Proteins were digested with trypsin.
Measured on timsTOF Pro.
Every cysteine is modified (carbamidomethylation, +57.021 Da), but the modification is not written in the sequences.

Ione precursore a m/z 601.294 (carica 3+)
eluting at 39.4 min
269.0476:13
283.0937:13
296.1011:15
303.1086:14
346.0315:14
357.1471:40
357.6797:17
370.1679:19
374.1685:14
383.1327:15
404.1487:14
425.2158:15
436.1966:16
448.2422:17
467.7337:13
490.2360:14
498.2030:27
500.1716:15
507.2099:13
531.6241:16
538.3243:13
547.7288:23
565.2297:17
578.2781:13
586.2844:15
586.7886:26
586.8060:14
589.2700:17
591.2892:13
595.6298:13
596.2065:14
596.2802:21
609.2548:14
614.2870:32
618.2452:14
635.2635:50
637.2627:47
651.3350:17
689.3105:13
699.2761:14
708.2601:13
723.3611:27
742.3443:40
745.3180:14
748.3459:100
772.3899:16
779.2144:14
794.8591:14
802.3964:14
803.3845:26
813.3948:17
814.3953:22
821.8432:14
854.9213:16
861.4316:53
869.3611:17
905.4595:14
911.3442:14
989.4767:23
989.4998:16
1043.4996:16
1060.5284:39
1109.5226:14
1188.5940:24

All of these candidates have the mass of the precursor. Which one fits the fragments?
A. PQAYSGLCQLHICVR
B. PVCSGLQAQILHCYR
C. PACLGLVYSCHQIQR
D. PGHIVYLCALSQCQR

The peptide is PVCSGLQAQILHCYR (B).

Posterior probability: 0.99
Fragment ions: 498.2030 = y(3), 586.2844 = y(9)-NH3++, 595.6298 = precursor-NH3+++, 596.2802 = b(6)-H2O, 614.2870 = b(6), 618.2452 = y(4)-NH3, 635.2635 = y(4), 651.3350 = y(10)++, 723.3611 = y(12)++, 742.3443 = b(7), 748.3459 = y(5), 794.8591 = y(13)-NH3++, 803.3845 = y(13)++, 813.3948 = b(8), 814.3953 = b(14)++, 861.4316 = y(6), 989.4998 = y(7), 1043.4996 = y(8)-NH3, 1060.5284 = y(8), 1188.5940 = y(9)